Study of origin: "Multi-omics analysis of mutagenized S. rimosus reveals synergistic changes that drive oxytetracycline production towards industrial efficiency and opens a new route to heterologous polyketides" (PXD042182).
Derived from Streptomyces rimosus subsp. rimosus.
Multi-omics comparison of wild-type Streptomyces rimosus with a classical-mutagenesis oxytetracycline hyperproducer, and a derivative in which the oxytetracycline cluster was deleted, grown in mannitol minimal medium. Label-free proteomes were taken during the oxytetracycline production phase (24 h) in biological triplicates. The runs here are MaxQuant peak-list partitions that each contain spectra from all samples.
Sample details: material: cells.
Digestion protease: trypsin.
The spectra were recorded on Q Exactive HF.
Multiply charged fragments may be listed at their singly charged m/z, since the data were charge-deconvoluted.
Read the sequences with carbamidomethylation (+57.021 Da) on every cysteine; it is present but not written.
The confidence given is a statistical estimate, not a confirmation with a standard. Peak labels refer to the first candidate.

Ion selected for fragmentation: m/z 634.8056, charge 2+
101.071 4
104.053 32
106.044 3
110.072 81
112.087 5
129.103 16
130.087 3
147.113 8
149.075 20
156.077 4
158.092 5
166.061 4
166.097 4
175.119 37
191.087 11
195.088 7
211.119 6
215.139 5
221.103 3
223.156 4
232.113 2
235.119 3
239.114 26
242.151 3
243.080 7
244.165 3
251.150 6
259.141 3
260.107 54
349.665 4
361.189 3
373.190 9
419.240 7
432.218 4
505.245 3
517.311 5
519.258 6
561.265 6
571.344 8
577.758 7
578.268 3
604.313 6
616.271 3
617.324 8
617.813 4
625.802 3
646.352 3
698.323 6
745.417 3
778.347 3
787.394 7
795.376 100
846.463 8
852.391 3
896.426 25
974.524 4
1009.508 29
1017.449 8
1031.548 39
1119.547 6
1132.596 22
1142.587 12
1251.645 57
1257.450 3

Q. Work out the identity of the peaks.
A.
mz,ion
101.071,immonium Q
104.053,immonium M
110.072,immonium H
112.087,immonium R-17
158.092,y1-17
175.119,y1
215.139,internal-LT
232.113,a2
235.119,internal-PH
242.151,internal-QL
243.080,b2-17
260.107,b2
349.665,y5^2+
373.190,b3
432.218,y3
561.265,y4
625.802,parent-18^2+
698.323,y5
778.347,y6-17
795.376,y6
896.426,y7
1009.508,y8
1119.547,y9-18

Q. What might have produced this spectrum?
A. MQLTPHEQER
P(correct): 99%

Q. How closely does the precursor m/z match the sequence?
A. The theoretical value, m/z 634.8062, yields a relative error of -1.0 ppm.